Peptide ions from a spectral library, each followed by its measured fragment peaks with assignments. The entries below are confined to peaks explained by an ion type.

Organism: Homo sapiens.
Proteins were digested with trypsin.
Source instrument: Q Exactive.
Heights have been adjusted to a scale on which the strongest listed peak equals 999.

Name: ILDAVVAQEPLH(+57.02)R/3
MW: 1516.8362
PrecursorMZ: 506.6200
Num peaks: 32
101.072 139 immonium Q
102.055 75 immonium E
110.072 782 immonium H
112.087 54 immonium R-NH3
158.092 49 y1-NH3
175.119 465 y1
199.178 999 a2
227.175 202 b2
286.140 656 int(DAV)
290.172 89 y4^2
299.171 54 int(VAQ)
300.156 180 int(LDA)
342.202 75 b3
352.174 48 y2-NH3
369.198 80 y2
385.209 110 int(DAVV)
399.225 62 int(LDAV)
410.209 88 y6-NH3^2
418.720 47 y6^2
454.241 99 y7^2
503.777 156 y8^2
553.308 51 y9^2
562.308 63 y4-NH3
579.336 679 y4
646.342 41 y11^2
690.363 38 y5-H2O
708.383 212 y5
819.414 64 y6-NH3
836.438 244 y6
890.440 68 y7-NH3
907.473 616 y7
1006.542 391 y8
Conf.: high, 90%